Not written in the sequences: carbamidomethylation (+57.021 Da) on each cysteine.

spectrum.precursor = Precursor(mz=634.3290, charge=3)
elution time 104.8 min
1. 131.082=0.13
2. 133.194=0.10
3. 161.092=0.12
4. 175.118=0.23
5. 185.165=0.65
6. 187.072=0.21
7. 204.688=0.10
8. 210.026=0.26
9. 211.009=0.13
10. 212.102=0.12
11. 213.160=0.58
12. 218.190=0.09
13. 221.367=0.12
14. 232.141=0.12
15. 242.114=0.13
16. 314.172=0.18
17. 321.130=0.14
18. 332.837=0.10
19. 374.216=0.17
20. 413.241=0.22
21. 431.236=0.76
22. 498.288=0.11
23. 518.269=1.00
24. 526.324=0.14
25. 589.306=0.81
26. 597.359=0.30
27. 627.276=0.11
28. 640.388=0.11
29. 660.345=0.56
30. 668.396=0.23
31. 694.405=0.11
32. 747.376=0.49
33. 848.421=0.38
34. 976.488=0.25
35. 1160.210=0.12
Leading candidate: VLEALAAAGEGATSAASGAAGR
Probability correct: 99%
Modified residues: none; Elemental formula: C78H133N25O30; Precursor error: +0.1 ppm; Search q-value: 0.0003; Protein: Uncharacterized protein (CHLRE_03g148300v5, A0A2K3DVI2); Organism: Chlamydomonas reinhardtii; Stretches of unproven order: V1-L2, E3-A4, A8-E10, G11-A12
Identified fragments: 175.118 [y1] | 232.141 [y2] | 374.216 [y4] | 431.236 [y5] | 518.269 [y6] | 589.306 [y7] | 660.345 [y8] | 747.376 [y9] | 848.421 [y10] | 976.488 [y12] | 213.160 [b2] | 413.241 [b4] | 526.324 [b5] | 597.359 [b6] | 668.396 [b7] | 185.165 [a2] | 187.072 [internal-GE] | 314.172 [internal-LEA]

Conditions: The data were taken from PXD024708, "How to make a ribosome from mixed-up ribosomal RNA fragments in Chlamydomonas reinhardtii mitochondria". Sampled organism(s): Chlamydomonas reinhardtii. The study characterises the mitochondrial ribosome of the green alga Chlamydomonas reinhardtii by biochemistry, cryo-EM, cryo-ET and amiRNA knockdowns. Mitoribosomes were isolated from purified mitochondria by sucrose density gradients, and gradient fractions were analysed by nanoLC-MS/MS to identify their protein composition. Only one run is deposited here. The digest was prepared with trypsin. Run on Q Exactive.